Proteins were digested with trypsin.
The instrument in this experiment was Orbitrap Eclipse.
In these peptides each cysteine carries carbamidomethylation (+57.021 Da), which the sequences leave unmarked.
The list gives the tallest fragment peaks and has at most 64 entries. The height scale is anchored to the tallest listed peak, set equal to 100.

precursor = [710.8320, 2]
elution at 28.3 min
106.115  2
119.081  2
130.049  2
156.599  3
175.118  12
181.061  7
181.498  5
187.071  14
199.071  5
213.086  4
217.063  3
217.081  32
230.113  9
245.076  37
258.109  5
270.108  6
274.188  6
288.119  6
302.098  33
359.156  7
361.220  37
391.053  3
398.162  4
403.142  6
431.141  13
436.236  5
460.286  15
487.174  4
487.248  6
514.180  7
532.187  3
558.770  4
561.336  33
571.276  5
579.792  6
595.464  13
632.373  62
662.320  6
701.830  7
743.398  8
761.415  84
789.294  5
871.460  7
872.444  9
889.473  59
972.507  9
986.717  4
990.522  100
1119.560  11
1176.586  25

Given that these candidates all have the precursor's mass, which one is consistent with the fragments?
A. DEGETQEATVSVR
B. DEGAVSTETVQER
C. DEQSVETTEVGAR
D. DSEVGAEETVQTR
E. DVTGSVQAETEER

A = DEGETQEATVSVR.

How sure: 99%
Fragment assignments: 175.118: y1; 274.188: y2; 361.220: y3; 460.286: y4; 561.336: y5; 632.373: y6; 761.415: y7; 889.473: y8; 990.522: y9; 1119.560: y10; 1176.586: y11; 245.076: b2; 302.098: b3; 431.141: b4; 532.187: b5; 789.294: b7; 743.398: y7-H2O; 871.460: y8-H2O; 872.444: y8-NH3; 436.236: y8-H2O^2; 972.507: y9-H2O; 487.248: y9-NH3^2; 579.792: y11-H2O^2; 514.180: b5-H2O; 217.081: a2; 701.830: precursor-H2O^2; 187.071: internal EG; 230.113: internal TQ; 258.109: internal QE; 270.108: internal GET-H2O; 288.119: internal GET; 359.156: internal ETQ